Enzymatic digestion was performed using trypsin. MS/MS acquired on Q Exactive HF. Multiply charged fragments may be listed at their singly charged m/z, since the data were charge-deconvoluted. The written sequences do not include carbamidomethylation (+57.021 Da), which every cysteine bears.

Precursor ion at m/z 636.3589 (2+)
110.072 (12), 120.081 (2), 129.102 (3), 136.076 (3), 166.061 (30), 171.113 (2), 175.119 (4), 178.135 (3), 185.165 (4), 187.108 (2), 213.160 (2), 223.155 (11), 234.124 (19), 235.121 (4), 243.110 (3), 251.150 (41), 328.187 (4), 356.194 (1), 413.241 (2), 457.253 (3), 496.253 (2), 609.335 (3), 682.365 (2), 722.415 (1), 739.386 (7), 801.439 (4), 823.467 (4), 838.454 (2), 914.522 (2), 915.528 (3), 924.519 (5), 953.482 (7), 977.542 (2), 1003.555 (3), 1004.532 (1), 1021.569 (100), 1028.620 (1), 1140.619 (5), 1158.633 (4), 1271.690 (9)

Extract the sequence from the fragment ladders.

The precursor sits at m/z 636.3589 with charge 2+, so the neutral mass is 1270.703 Da.

y ions read from the C-terminal end; the starting point is water plus a proton (19.018):
y1 175.119: +156.101 = R
y 496.253: +321.134 = an unread stretch
y 609.335: +113.082 = L/I
y 722.415: +113.080 = L/I
y 823.467: +101.052 = T
y 924.519: +101.052 = T
y 1021.569: +97.050 = P
y 1158.633: +137.064 = H
Difference between MH+ and the last y ion: 113.08 = L/I

Partial sequence: LHPTTLL<321.134>R. L is written for L/I.

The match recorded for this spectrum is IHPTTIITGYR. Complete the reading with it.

TGY accounts for the 321.134 gap (calc. 321.132).
The whole peptide comes to 1270.703 Da, against 1270.703 measured.

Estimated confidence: 99%
Annotated peaks:
mz,ion
110.072,imm(H)
136.076,imm(Y)
175.119,y1
223.155,a2
235.121,int(HP)
251.150,b2
413.241,int(PTTI)
496.253,y4
609.335,y5
722.415,y6
823.467,y7
924.519,y8
1003.555,y9-H2O
1021.569,y9
1140.619,y10-H2O
1158.633,y10